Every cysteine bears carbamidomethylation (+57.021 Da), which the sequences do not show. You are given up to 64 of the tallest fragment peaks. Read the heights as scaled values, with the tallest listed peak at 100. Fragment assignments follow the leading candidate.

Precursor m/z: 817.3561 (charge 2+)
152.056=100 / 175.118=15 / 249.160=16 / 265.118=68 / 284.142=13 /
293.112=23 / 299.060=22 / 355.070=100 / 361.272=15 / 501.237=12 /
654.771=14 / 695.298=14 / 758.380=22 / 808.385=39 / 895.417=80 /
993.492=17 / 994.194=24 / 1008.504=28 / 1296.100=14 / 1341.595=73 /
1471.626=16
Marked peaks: y1 175.118, y5 695.298, y6 808.385, y7 895.417, y8 1008.504, y11 1341.595, b2 293.112, a2 265.118
Ranking:
* YESDMLSIFEDER: 99%
Molecular formula: C70H104N16O27S; Intensity explained: 47%; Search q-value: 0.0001; From protein: Tyrosine-protein phosphatase non-receptor type ptp-2 (ptp-2, G5EC24); Species: Caenorhabditis elegans; Precursor neutral mass: 1632.698 Da

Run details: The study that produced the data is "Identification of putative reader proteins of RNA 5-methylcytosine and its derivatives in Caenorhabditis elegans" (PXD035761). Sample organism: Caenorhabditis elegans. Sample details: material: whole worm lysate, RNA bait pulldown; time: gravid adult; medium: NGM plates with E. coli HB101. Cleaved with trypsin. The mass spectrometer used for acquisition was Q Exactive. These are deconvoluted peaks, so an ion of higher charge, the precursor included, can appear at its 1+ m/z.